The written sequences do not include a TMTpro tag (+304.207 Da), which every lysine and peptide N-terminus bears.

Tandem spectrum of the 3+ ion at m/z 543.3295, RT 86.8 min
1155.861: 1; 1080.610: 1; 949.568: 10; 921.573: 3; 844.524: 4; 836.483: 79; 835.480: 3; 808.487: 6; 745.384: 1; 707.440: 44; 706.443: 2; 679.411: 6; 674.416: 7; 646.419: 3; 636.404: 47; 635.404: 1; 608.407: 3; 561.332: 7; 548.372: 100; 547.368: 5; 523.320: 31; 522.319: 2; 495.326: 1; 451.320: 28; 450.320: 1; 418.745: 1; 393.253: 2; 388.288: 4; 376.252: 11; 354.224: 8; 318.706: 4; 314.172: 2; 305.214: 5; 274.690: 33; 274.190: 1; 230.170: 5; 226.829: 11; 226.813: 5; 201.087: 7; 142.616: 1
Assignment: AFIAELMPK, probability 0.99
Molecular formula: C64[13C]14H128N12[15N]4O18S
Monoisotopic mass: 1626.9664 Da
Mass error: +0.1 ppm
Backbone bonds with an ion: 8 of 8
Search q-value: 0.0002
Precursor neutral mass: 1626.967 Da
Residues the ladder does not order: none
Marked peaks:
1155.861: 1 [unknown]; 1080.610: 1 [b7]; 949.568: 10 [b6]; 921.573: 3 [a6]; 844.524: 4 [unknown]; 836.483: 79 [b5]; 835.480: 3 [unknown]; 808.487: 6 [a5]; 745.384: 1 [unknown]; 707.440: 44 [b4]; 706.443: 2 [unknown]; 679.411: 6 [y3]; 674.416: 7 [unknown]; 646.419: 3 [unknown]; 636.404: 47 [b3]; 635.404: 1 [unknown]; 608.407: 3 [a3]; 561.332: 7 [unknown]; 548.372: 100 [y2]; 547.368: 5 [unknown]; 523.320: 31 [b2]; 522.319: 2 [unknown]; 495.326: 1 [a2]; 451.320: 28 [y1]; 450.320: 1 [unknown]; 418.745: 1 [unknown]; 393.253: 2 [unknown]; 388.288: 4 [unknown]; 376.252: 11 [b1]; 354.224: 8 [unknown]; 318.706: 4 [unknown]; 314.172: 2 [internal IAE]; 305.214: 5 [cleaved tag]; 274.690: 33 [y2++]; 274.190: 1 [unknown]; 230.170: 5 [unknown]; 226.829: 11 [unknown]; 226.813: 5 [unknown]; 201.087: 7 [internal AE]; 142.616: 1 [unknown]

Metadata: Peptides were generated by digestion with trypsin. Instrument: Orbitrap Fusion Lumos.